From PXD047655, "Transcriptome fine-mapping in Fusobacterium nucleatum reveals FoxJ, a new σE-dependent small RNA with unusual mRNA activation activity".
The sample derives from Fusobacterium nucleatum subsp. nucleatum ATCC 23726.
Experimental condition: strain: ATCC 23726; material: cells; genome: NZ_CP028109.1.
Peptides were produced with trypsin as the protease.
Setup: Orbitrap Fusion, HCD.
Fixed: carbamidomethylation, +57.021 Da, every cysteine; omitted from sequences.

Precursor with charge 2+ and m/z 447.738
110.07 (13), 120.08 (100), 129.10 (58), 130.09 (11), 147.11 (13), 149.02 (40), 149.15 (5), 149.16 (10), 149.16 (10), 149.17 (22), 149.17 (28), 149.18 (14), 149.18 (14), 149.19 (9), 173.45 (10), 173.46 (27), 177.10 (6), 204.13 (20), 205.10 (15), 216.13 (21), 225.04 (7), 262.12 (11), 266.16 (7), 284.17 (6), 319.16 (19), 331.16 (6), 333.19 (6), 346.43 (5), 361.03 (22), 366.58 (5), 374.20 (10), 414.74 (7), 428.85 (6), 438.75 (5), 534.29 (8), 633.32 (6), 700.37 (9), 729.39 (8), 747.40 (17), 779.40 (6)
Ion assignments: 147.11 = y1 | 204.13 = y2 | 319.16 = y3 | 534.29 = y5 | 747.40 = y8 | 374.20 = y8++ | 205.10 = b2 | 262.12 = b3 | 129.10 = y1-H2O | 130.09 = y1-NH3 | 729.39 = y8-H2O | 177.10 = a2 | 331.16 = internal-SKN(deam) | 120.08 = Imm-F
Sequence: FGGVSKN(deam)GK (prob. 99%)
PTMs: deamidation on N7 | Formula: C39H63N11O13 | Calculated monoisotopic mass: 893.4607 Da | Backbone bonds with an ion: 7 of 8 | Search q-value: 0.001 | Protein match: Ion-translocating oxidoreductase complex subunit D (rnfD, D5RF79) | Organism: Fusobacterium nucleatum | Precursor neutral mass: 893.461 Da